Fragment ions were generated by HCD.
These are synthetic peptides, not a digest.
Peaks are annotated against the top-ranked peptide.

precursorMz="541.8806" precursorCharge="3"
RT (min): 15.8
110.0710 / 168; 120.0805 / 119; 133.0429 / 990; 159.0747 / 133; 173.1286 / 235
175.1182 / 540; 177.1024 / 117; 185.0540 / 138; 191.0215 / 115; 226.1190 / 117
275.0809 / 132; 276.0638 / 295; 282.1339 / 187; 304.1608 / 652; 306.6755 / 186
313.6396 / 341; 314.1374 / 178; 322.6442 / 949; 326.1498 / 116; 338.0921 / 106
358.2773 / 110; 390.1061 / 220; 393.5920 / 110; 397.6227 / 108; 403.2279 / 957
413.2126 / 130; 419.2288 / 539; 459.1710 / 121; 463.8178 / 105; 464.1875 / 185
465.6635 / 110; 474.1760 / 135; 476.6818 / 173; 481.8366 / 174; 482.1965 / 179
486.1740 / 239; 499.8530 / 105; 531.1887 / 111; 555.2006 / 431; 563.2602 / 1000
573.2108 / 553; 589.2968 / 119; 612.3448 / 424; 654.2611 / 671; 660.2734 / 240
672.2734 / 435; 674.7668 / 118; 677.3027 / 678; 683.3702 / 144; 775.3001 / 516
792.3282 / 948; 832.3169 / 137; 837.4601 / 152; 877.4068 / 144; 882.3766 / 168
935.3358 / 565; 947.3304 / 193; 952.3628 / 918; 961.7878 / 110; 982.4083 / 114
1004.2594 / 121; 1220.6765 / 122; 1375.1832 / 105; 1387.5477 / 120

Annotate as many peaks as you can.
110.0710 [imm. H], 133.0429 [imm. C(cam)], 175.1182 [y1], 275.0809 [int(NC[Carbamidomethyl])], 276.0638 [int(C[Carbamidomethyl]D)], 282.1339 [y4(2+)], 304.1608 [y2], 326.1498 [b3], 390.1061 [int(C[Carbamidomethyl]DN)], 403.2279 [y3], 474.1760 [b8(2+)], 476.6818 [y7(2+)], 486.1740 [b4], 531.1887 [b9(2+)], 555.2006 [b5-18], 563.2602 [y4], 573.2108 [b5], 654.2611 [b6-18], 660.2734 [y5-17], 672.2734 [b6], 677.3027 [y5], 775.3001 [y6-17], 792.3282 [y6], 832.3169 [b7], 935.3358 [y7-17], 947.3304 [b8], 952.3628 [y7]

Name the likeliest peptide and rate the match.
TSHC[Carbamidomethyl]SVC[Carbamidomethyl]DNC[Carbamidomethyl]VER (prob. 0.99)

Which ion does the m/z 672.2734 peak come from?
The signal at m/z 672.2734 is annotated b6: the first 6 residues (TSHCSV), charge 1+.

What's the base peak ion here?
At m/z 563.2602: y4, corresponding to the last 4 residues (CVER), charge 1+.

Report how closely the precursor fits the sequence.
From the calculated m/z, 541.8818, an error of -2.2 ppm follows.